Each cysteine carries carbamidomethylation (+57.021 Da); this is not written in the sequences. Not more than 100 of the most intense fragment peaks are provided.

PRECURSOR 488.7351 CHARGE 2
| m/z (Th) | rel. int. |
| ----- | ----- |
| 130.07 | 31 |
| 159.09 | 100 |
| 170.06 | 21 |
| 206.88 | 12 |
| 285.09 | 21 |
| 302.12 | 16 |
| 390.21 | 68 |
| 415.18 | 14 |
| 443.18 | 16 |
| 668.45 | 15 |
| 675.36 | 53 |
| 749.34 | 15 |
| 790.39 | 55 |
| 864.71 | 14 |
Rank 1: WDWVTGGR [0.90]
Modifications: none; Calculated mass: 975.4563 Da; Precursor error: -0.6 ppm; Protein: LOW QUALITY PROTEIN: baculoviral IAP repeat-containing protein 6-like (LOC113492500, A0A7E5VBV7); Protein positions: 1958-1965; Organism: Trichoplusia ni; Precursor neutral mass: 975.456 Da
Fragment assignments:
ion	m/z
y4	390.21
y6	675.36
y7	790.39
b2	302.12
Imm-W	159.09

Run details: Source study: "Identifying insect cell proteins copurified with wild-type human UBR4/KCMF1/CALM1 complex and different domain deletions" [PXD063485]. Taxonomy: Trichoplusia ni. Sample conditions: strain: High Five cells; material: purified recombinant human UBR4/KCMF1/CALM1 complex with copurified insect proteins; extract: HisTrap affinity and size-exclusion purification. Cleavage enzyme: trypsin. These are HCD spectra acquired on Orbitrap Exploris 480.